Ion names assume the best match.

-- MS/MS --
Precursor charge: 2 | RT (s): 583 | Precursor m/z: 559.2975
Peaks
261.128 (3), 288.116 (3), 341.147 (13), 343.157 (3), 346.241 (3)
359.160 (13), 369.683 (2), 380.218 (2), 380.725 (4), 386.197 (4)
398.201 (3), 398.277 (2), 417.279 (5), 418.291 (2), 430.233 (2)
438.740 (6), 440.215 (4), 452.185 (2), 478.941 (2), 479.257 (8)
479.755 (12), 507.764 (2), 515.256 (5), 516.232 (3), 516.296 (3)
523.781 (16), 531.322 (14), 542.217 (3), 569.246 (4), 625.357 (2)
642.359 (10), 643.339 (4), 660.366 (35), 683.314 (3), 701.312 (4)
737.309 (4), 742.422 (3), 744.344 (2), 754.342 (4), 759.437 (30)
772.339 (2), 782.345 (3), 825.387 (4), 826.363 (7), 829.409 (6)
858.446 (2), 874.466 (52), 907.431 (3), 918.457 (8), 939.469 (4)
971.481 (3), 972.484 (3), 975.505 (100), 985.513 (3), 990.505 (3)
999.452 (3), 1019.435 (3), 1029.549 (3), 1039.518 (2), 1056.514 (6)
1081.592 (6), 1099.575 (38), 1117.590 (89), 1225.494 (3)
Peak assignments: 346.241 is y3 | 417.279 is y4 | 531.322 is y5 | 660.366 is y6 | 759.437 is y7 | 380.218 is y7^2 | 874.466 is y8 | 975.505 is y9 | 523.781 is y10^2 | 359.160 is b4 | 701.312 is b7 | 772.339 is b8 | 971.481 is b10 | 642.359 is y6-18 | 643.339 is y6-17 | 742.422 is y7-17 | 479.257 is y9-18^2 | 479.755 is y9-17^2 | 515.256 is y10-17^2 | 341.147 is b4-18 | 440.215 is b5-18 | 569.246 is b6-18 | 754.342 is b8-18 | 825.387 is b9-18 | 826.363 is b9-17 | 1117.590 is precursor | 288.116 is int(ATD) | 972.484 is b10 isotope
Interpretation: AATDVENAAKK
Est. probability: 0.99
Other candidates: -
Intensity explained: 75%; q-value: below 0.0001; Observed mass: 1116.580 Da; Residues the ladder does not order: A9-K10

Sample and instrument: Derived from Flavobacterium johnsoniae. Proteins were subjected to digestion with trypsin. Instrument of acquisition: timsTOF Pro.